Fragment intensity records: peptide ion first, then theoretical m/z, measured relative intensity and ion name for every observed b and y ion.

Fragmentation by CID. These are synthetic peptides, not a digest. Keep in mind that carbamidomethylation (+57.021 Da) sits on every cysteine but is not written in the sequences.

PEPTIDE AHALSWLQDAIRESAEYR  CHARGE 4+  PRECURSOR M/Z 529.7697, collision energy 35
333.672	67	b6++
338.182	45	y2
390.214	528	b7++
393.224	34	b4
403.867	22	y10+++
446.553	573	y11+++
454.243	303	b8++
454.914	202	b12+++
455.723	90	y7++
467.225	101	y3
480.257	34	b5
484.248	348	y12+++
497.928	56	b13+++
511.756	157	b9++
512.265	550	y8++
538.262	101	y4
546.274	34	y13+++
547.783	550	y9++
550.618	22	b15+++
575.285	22	y14+++
593.632	11	b16+++
603.817	45	b11++
605.297	999	y10++
625.294	22	y5
647.987	79	b17+++
666.336	326	b6
669.326	965	y11++
681.867	22	b12++
725.868	112	y12++
746.389	56	b13++
754.337	11	y6
779.420	191	b7
789.905	22	b14++

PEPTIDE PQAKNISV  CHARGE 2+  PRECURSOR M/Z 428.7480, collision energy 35
205.118	316	y2
226.119	480	b2
297.156	139	b3
318.202	126	y3
326.692	126	b6++
370.208	582	b7++
380.222	177	y7++
539.294	63	b5
560.340	152	y5
631.377	999	y6
652.378	480	b6
739.410	126	b7
759.436	177	y7

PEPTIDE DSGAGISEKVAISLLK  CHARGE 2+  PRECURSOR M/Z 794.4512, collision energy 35
260.088	87	b3
331.125	87	b4
373.281	87	y3
388.146	130	b5
436.302	43	y8++
460.313	261	y4
472.738	87	b10++
501.230	348	b6
508.256	43	b11++
544.340	174	y10++
564.798	174	b12++
573.397	174	y5
588.262	217	b7
600.882	87	y11++
608.314	174	b13++
629.392	478	y12++
644.434	434	y6
664.911	391	y13++
693.422	391	y14++
717.305	261	b8
721.398	217	b15++
736.938	999	y15++
743.503	348	y7
845.400	391	b9
871.598	348	y8
944.468	261	b10
1000.640	217	y9
1015.505	174	b11
1087.672	869	y10
1128.589	217	b12
1200.756	87	y11
1215.622	130	b13
1257.778	130	y12
1328.815	217	y13
1441.790	261	b15

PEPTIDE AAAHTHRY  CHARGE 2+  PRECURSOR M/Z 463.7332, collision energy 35
143.081	30	b2
182.081	30	y1
214.119	40	b3
288.648	20	y4++
295.146	30	b6++
338.182	270	y2
351.178	360	b4
357.178	999	y5++
373.196	539	b7++
392.696	969	y6++
428.215	330	y7++
452.225	410	b5
475.241	549	y3
576.289	939	y4
589.284	110	b6
713.348	230	y5
784.385	100	y6

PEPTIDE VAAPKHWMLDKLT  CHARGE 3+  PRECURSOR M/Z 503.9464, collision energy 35
171.113	110	b2
233.150	20	y2
242.150	60	b3
339.203	10	b4
361.245	30	y3
395.722	70	b7++
453.741	110	y7++
461.242	190	b8++
467.298	20	b5
476.271	60	y4
517.784	10	b9++
522.271	30	y8++
575.297	190	b10++
586.318	170	y9++
589.356	180	y5
604.357	70	b6
634.845	699	y10++
639.345	120	b11++
670.363	999	y11++
695.887	320	b12++
705.882	549	y12++
720.396	90	y6
790.436	10	b7
906.475	20	y7
1043.534	20	y8

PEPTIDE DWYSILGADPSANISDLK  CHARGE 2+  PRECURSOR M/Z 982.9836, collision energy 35
302.114	20	b2
375.224	30	y3
462.256	60	y4
465.177	30	b3
552.209	30	b4
575.340	40	y5
594.299	20	y12++
665.293	80	b5
689.383	110	y6
750.899	30	y15++
760.420	220	y7
778.377	300	b6
832.430	70	y16++
835.398	130	b7
847.452	40	y8
906.436	350	b8
925.470	10	y17++
944.505	999	y9
1021.463	270	b9
1059.532	589	y10
1130.569	190	y11
1187.590	809	y12
1205.547	40	b11
1276.584	60	b12
1300.674	420	y13
1390.627	40	b13
1413.758	40	y14
1500.790	50	y15
1503.711	100	b14
1590.743	30	b15
1705.770	30	b16
1818.854	40	b17

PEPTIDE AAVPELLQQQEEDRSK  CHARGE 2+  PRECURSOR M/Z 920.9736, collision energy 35
390.246	121	y3
505.273	69	y4
581.329	69	b6
630.813	17	y10++
634.315	86	y5
687.355	86	y11++
694.413	34	b7
763.358	86	y6
800.402	999	y13++
822.472	34	b8
849.936	276	y14++
885.455	34	y15++
891.417	103	y7
950.531	34	b9
1019.475	155	y8
1078.589	34	b10
1147.534	224	y9
1207.632	34	b11
1260.618	172	y10
1336.674	17	b12
1373.702	69	y11
1451.701	52	b13
1502.745	17	y12
1599.797	172	y13
1607.802	17	b14